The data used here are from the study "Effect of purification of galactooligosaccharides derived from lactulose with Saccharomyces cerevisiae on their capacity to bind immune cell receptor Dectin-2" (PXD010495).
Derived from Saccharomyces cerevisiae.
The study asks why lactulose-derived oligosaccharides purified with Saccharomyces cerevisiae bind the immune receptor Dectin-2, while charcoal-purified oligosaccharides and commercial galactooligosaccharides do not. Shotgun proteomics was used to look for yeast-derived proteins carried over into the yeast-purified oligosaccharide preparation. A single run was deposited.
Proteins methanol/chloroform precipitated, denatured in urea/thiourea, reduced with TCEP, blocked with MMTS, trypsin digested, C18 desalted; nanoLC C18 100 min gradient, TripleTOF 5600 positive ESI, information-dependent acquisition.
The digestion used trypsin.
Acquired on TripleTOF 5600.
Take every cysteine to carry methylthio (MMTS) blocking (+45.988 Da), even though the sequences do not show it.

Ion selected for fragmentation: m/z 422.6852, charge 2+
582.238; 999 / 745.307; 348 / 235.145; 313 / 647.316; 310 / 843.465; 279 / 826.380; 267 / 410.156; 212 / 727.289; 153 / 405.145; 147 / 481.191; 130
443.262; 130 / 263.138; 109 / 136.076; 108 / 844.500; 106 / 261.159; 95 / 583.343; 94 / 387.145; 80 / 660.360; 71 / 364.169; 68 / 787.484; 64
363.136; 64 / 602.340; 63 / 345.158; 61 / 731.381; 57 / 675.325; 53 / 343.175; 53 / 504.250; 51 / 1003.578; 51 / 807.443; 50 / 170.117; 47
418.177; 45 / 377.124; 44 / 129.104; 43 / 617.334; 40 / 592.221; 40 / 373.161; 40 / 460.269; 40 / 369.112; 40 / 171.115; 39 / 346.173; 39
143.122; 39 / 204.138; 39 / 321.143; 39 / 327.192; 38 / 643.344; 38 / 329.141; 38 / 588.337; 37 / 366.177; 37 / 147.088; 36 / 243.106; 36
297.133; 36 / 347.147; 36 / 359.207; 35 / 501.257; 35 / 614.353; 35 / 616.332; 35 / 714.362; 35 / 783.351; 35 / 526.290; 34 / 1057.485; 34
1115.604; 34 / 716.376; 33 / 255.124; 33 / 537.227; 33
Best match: VYTACGGK 99%
Modifications: only the fixed ones | Theoretical neutral mass: 843.3619 Da | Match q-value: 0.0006 | Source protein: Probable family 17 glucosidase SCW10 (SCW10, Q04951) | Location: 312-319 | Taxon: Saccharomyces cerevisiae | Neutral mass: 843.356 Da | Residues the ladder does not order: G7-K8
Identified fragments: [(582.238, "y6"), (745.307, "y7"), (235.145, "a2"), (410.156, "y4"), (727.289, "y7-18"), (481.191, "y5"), (263.138, "b2"), (136.076, "Y immonium"), (261.159, "y3"), (129.104, "y1-18"), (373.161, "y7^2"), (346.173, "b3-18"), (204.138, "y2")]